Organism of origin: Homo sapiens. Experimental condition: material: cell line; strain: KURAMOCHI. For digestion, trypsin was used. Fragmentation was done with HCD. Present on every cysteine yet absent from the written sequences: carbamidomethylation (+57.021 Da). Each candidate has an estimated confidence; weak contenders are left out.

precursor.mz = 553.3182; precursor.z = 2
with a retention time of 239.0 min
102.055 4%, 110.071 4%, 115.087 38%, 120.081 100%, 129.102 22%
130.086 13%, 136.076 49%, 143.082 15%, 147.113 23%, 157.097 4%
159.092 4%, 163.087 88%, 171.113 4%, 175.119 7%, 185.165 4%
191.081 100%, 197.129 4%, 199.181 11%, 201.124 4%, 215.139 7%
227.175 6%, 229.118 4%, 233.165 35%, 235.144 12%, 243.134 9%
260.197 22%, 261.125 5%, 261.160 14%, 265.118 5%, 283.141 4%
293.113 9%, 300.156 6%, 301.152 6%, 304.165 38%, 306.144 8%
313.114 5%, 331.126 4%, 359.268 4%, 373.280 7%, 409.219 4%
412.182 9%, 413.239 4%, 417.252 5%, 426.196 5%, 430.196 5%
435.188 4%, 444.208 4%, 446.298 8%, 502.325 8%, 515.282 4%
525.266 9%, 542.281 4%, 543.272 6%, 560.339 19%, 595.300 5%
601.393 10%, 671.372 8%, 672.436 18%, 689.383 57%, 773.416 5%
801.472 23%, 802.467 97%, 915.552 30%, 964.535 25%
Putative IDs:
1. (+43.01)-FLLENSVLK [0.99]
Chemical formula: C51H84N12O15 | Calculated mass: 1104.6179 Da | Precursor error: +3.6 ppm | From protein: Geranylgeranyl transferase type-2 subunit alpha (RABGGTA, Q92696) | Location: 429-437 | Residues the ladder does not order: none
Fragment ions:
y1 147.113
y2 260.197
y3 359.268
y4 446.298
y5 560.339
y6 689.383
y7 802.467
y8 915.552
b1 191.081
b2 304.165
b3 417.252
y1-18 129.102
y1-17 130.086
y4-17(2+) 215.139
y6-18 671.372
a1 163.087
int LL-28 199.181
int LL 227.175
int LE 243.134
int NSV-18 283.141
int NSV 301.152
int ENS-18 313.114
int ENS 331.126
int ENSV 430.196
int LENS 444.208
imm. E 102.055
imm. F 120.081